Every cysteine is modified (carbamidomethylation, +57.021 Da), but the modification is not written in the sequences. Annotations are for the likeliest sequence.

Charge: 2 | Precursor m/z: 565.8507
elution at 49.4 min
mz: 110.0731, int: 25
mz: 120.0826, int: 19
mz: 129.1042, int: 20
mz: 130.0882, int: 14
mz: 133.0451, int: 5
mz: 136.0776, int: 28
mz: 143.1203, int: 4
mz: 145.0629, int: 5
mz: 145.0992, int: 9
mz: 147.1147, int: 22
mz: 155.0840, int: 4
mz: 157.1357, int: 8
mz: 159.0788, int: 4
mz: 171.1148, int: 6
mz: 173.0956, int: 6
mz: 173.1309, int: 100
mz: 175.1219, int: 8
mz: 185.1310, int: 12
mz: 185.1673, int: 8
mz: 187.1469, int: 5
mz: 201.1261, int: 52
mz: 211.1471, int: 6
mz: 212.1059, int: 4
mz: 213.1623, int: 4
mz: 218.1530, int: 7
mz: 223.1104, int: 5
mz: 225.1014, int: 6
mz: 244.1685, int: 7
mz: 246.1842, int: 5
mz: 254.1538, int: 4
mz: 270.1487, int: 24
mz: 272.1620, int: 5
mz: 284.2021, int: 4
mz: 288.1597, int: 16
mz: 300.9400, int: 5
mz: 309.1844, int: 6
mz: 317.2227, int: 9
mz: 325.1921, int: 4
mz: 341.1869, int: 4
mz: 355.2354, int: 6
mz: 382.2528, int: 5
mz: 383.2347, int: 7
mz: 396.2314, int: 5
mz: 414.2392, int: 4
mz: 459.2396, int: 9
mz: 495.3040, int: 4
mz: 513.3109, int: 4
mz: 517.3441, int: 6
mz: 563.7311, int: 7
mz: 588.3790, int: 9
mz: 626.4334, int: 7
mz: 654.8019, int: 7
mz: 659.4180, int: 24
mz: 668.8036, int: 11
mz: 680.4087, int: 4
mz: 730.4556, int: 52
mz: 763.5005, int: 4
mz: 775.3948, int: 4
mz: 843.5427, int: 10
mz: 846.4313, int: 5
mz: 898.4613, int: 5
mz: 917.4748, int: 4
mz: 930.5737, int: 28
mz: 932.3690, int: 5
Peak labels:
  147.1147 y1 +K
  218.1530 y2 +A
  317.2227 y3 +V
  517.3441 y5 +SI
  588.3790 y6 +A
  659.4180 y7 +A
  730.4556 y8 +A
  843.5427 y9 +I
  930.5737 y10 +S
  201.1261 b2 +SL
  288.1597 b3 +S
  129.1042 y1-H2O
  130.0882 y1-NH3
  270.1487 b3-H2O
  383.2347 b4-H2O
  173.1309 a2
  143.1203 int(VA-CO)
  157.1357 int(IA-CO)
  159.0788 int(AS)
  171.1148 int(VA)
  185.1310 int(IA)
  185.1673 int(IV-CO)
  213.1623 int(IV)
  254.1538 int(SIA-H2O)
  272.1620 int(SIA)
  284.2021 int(IVA)
Leading candidate: SLSIAAASIVAK
P(correct): 0.99
Mods: none
Precursor error: +14.3 ppm
Share of listed intensity explained: 63%
Backbone bonds with an ion: 9 of 11
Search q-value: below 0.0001
Protein: Ribonuclease HII (rnhB, A0A2R8A097)
Protein's organism: Carnobacterium divergens
Observed mass: 1129.687 Da

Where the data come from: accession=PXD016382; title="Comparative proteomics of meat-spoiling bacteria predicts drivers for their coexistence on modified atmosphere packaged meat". The sample: material: bacterial cells; medium: meat simulation medium; time: exponential growth phase. Cleavage enzyme: trypsin. Note that the data were acquired on Q Exactive HF-X with HCD fragmentation.